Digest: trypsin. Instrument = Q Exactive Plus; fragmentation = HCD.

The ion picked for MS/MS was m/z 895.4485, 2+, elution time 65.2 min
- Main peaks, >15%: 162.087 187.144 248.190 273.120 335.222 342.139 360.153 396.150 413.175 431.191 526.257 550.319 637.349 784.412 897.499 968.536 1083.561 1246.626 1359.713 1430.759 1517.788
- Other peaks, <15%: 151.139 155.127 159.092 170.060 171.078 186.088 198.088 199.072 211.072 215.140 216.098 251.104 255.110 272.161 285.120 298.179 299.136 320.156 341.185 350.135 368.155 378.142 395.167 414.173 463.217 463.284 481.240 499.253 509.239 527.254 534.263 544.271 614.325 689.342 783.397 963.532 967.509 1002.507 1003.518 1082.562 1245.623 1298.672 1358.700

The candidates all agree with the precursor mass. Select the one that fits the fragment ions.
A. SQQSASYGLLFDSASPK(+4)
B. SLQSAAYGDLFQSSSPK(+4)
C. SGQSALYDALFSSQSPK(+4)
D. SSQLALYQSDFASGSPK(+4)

C, which is SGQSALYDALFSSQSPK(+4).

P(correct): 99%
Fragment annotation: [(151.139, "y1"), (186.088, "int GQ"), (198.088, "int QS-H2O"), (216.098, "int QS"), (248.190, "y2"), (255.110, "b3-H2O"), (272.161, "int SAL"), (273.120, "b3"), (335.222, "y3"), (342.139, "b4-H2O"), (350.135, "int YDA"), (360.153, "b4"), (413.175, "b5-H2O"), (431.191, "b5"), (463.217, "int ALYD"), (463.284, "y4"), (526.257, "b6-H2O"), (527.254, "b6-NH3"), (544.271, "b6"), (550.319, "y5"), (637.349, "y6"), (784.412, "y7"), (897.499, "y8"), (968.536, "y9"), (1083.561, "y10"), (1246.626, "y11"), (1359.713, "y12"), (1430.759, "y13"), (1517.788, "y14")]